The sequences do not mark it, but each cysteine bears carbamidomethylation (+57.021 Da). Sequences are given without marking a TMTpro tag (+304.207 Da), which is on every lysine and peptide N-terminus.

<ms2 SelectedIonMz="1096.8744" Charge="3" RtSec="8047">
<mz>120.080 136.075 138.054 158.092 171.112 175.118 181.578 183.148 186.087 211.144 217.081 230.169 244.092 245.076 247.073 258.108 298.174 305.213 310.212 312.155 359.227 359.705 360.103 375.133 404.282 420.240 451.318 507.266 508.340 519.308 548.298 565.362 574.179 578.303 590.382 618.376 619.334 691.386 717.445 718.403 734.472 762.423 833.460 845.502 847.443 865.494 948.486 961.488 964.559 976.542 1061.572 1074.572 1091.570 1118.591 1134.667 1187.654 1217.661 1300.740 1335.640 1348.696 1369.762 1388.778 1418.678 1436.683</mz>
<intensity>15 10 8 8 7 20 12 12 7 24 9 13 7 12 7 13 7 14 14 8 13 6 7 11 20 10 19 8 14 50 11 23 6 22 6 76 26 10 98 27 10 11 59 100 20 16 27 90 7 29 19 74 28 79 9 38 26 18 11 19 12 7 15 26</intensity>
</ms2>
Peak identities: 175.118 (y1); 507.266 (y4); 578.303 (y5); 691.386 (y6); 762.423 (y7); 833.460 (y8); 948.486 (y9); 1061.572 (y10); 1118.591 (y11); 1217.661 (y12); 1348.696 (y13); 404.282 (b1); 519.308 (b2); 618.376 (b3); 717.445 (b4); 845.502 (b5); 976.542 (b6); 1091.570 (b7); 1335.640 (b9); 1436.683 (b10); 158.092 (y1-NH3); 1418.678 (b10-H2O); 590.382 (a3); 171.112 (int. GI); 186.087 (int. AN); 217.081 (int. DT); 245.076 (int. DE); 247.073 (int. MD); 258.108 (int. DAA); 360.103 (int. DED); 375.133 (int. QMD); 120.080 (Imm-F); 305.213 (cleaved tag)
Assignment: VDVVQMDEDTLEFDMVGIDAAIANAFR
Confidence: 99%
Modified residues: only the fixed ones; Precursor mass error: -0.0 ppm; Share of listed intensity explained: 60%; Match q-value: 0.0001; Organism: Mus musculus; Measured neutral mass: 3287.601 Da; Residues whose order the peaks leave open: E8-D9, L11-D14, N24-F26

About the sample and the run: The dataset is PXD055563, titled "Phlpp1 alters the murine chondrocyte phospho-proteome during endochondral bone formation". This sample is of Mus musculus origin. Experimental condition: material: chondrocytes; extract: total protein (unenriched); fraction: 11. Peptides were generated by digestion with trypsin. Recorded on Orbitrap Fusion Lumos.